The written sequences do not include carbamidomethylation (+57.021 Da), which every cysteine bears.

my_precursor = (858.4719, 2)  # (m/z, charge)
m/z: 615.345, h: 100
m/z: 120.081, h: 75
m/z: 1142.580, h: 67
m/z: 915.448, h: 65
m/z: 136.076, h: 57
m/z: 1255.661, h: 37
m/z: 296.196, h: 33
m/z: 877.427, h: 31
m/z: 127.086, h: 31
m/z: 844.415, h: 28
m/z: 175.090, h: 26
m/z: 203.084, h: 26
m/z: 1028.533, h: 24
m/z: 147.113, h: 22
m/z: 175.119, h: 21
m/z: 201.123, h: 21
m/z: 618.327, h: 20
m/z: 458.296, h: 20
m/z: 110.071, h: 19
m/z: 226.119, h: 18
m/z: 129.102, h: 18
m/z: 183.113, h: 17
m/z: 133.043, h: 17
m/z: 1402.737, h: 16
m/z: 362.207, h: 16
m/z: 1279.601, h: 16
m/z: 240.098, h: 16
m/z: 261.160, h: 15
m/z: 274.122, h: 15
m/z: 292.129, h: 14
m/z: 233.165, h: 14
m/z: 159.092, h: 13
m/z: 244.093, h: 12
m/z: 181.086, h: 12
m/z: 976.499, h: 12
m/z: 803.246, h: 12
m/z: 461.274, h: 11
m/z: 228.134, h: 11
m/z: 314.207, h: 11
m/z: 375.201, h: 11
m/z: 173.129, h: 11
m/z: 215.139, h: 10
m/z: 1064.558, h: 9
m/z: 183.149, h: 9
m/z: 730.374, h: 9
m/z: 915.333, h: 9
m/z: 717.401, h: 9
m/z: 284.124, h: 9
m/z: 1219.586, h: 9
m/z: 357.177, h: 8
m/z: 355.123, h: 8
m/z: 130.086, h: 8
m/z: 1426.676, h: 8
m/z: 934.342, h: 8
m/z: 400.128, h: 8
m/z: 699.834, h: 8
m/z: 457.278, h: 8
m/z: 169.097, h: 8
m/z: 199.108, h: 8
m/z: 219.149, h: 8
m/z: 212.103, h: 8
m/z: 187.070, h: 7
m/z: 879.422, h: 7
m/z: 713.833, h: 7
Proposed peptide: VTLFLNLANDPTIER - very strong, 99%
Modifications: none; Monoisotopic mass: 1714.9254 Da; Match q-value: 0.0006
Interpreted peaks:
615.345 y5
120.081 imm. F
1142.580 y10
915.448 y8
1255.661 y11
296.196 b3-H2O
844.415 y7
1028.533 y9
175.119 y1
201.123 b2
183.113 b2-H2O
1402.737 y12
362.207 TLF internal
261.160 LF internal
233.165 LF-CO internal
461.274 b4
228.134 LN internal
314.207 b3
375.201 FLN internal
173.129 a2
215.139 TL internal
730.374 y6
199.108 PT internal

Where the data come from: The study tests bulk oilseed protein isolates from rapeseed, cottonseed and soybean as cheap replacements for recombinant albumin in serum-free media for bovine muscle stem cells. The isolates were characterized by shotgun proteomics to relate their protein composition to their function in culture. The sample: organism: Brassica napus; material: rapeseed protein isolate; extract: alkaline extraction, acid precipitation, soluble at pH 7.2, ultrafiltration 3 kDa. Peptides were produced with trypsin as the protease. Instrument = Orbitrap Exploris 480; fragmentation = HCD.